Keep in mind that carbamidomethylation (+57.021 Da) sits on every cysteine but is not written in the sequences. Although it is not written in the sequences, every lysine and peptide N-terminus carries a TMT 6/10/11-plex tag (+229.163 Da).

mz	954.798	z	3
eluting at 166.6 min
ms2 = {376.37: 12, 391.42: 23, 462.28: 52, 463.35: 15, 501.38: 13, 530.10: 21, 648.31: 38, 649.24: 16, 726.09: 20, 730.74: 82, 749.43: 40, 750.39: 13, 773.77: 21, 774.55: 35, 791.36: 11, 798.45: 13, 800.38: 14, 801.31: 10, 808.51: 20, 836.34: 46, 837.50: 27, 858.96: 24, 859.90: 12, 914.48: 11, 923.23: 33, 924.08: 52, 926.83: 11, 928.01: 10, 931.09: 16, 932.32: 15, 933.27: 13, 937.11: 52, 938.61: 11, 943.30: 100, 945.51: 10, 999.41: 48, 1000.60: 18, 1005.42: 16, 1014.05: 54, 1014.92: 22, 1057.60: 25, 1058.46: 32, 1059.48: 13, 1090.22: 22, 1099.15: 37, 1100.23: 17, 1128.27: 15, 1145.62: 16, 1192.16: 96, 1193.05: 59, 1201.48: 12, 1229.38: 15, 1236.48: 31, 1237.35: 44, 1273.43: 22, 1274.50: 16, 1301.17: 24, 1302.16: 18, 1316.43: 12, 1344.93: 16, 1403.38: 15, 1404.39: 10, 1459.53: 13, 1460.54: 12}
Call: ALSPAFELSQWSSTEYSTWAESR
Chance of being right: 0.99
Molecular formula: C126[13C]4H189N30[15N]O42 | Calculated monoisotopic mass: 2861.3711 Da | Intensity explained: 51% | Bonds covered: 14 of 22 | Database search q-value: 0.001 | Precursor neutral mass: 2861.372 Da | Order taken from the database: A1-S3, P4-E7, Q10-W11, S13-E15
Peak assignments: y(4) = 462.28, y(4) iso1 = 463.35, b(3) = 501.38, y(5) = 648.31, y(5) iso1 = 649.24, b(11)(2+) = 730.74, y(6) = 749.43, y(6) iso1 = 750.39, b(12)(2+) = 773.77, b(6)-H2O = 798.45, b(13)-H2O(2+) = 808.51, y(7) = 836.34, y(7) iso1 = 837.50, b(14)-H2O(2+) = 858.96, b(7) = 945.51, y(8) = 999.41, y(8) iso1 = 1000.60, b(16)(2+) = 1014.05, b(17)(2+) = 1057.60, b(8) = 1058.46, b(8) iso1 = 1059.48, b(18)-H2O(2+) = 1099.15, b(9) = 1145.62, b(19)-H2O(2+) = 1192.16, b(20)(2+) = 1236.48, b(21)(2+) = 1301.17, y(11) = 1316.43, b(22)(2+) = 1344.93

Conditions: Derived from Mus musculus. The sample: strain: C2C12; material: myoblast cells; treatment: APEX-galectin-1 proximity labeling; extract: streptavidin enrichment of biotinylated proteins. The digest was prepared with trypsin. The instrument was Orbitrap Fusion, and the fragmentation method was CID. Fragment m/z values are accurate only to about 0.5.